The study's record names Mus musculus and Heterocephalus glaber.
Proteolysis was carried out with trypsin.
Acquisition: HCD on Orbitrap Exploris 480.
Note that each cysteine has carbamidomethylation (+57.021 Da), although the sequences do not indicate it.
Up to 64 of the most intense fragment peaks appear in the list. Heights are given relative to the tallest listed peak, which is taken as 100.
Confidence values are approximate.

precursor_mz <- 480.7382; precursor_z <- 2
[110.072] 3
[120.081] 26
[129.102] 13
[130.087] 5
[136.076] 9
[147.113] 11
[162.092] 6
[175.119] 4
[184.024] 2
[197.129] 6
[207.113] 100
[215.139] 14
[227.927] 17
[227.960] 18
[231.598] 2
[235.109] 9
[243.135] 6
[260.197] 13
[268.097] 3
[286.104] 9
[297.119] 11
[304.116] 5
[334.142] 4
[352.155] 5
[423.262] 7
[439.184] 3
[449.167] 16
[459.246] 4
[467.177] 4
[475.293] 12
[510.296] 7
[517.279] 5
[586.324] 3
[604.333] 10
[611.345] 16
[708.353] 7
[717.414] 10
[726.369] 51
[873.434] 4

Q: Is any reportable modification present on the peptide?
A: No, there is none to report.

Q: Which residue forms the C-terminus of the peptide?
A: Residue: lysine (K).

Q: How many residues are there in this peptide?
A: Its length is 8 residues.

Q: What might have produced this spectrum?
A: SFDTSYIK (99%)

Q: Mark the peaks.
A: 120.081 (imm. F) | 129.102 (y1-H2O) | 130.087 (y1-NH3) | 136.076 (imm. Y) | 147.113 (y1) | 207.113 (a2) | 235.109 (b2) | 260.197 (y2) | 286.104 (internal DTS-H2O) | 304.116 (internal DTS) | 423.262 (y3) | 467.177 (internal DTSY) | 510.296 (y4) | 611.345 (y5) | 708.353 (y6-H2O) | 726.369 (y6) | 873.434 (y7)